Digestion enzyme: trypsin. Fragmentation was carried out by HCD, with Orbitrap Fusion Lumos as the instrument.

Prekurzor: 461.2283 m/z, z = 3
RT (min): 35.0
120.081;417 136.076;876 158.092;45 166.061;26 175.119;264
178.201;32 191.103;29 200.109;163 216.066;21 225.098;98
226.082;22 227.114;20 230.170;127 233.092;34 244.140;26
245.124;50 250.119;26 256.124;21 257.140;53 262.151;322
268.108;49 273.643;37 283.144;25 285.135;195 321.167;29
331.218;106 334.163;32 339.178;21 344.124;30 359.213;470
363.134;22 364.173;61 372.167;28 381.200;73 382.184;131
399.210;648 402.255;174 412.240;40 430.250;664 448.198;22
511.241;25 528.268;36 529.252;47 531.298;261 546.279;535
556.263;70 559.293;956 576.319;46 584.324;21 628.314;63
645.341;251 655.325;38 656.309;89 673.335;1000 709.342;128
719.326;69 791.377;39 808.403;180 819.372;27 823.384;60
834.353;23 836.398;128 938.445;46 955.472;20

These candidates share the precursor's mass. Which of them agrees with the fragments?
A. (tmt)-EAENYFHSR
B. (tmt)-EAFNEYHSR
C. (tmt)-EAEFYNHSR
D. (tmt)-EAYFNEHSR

A, that is, (tmt)-EAENYFHSR.

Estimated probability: 0.99
Ion assignments: 175.119 y1 +R; 262.151 y2 +S; 399.210 y3 +H; 200.109 y3²⁺; 546.279 y4 +F; 273.643 y4²⁺; 709.342 y5 +Y; 823.384 y6 +N; 359.213 b1 +(tmt)-E; 430.250 b2 +A; 559.293 b3 +E; 673.335 b4 +N; 836.398 b5 +Y; 158.092 y1-NH3; 244.140 y2-H2O; 245.124 y2-NH3; 381.200 y3-H2O; 382.184 y3-NH3; 191.103 y3-H2O²⁺; 528.268 y4-H2O; 529.252 y4-NH3; 412.240 b2-H2O; 655.325 b4-H2O; 656.309 b4-NH3; 819.372 b5-NH3; 331.218 a1; 402.255 a2; 531.298 a3; 645.341 a4; 808.403 a5; 225.098 internal-HS; 257.140 internal-FH-CO; 285.135 internal-FH; 372.167 internal-FHS; 448.198 internal-YFH; 120.081 imm F; 136.076 imm Y; 230.170 whole tag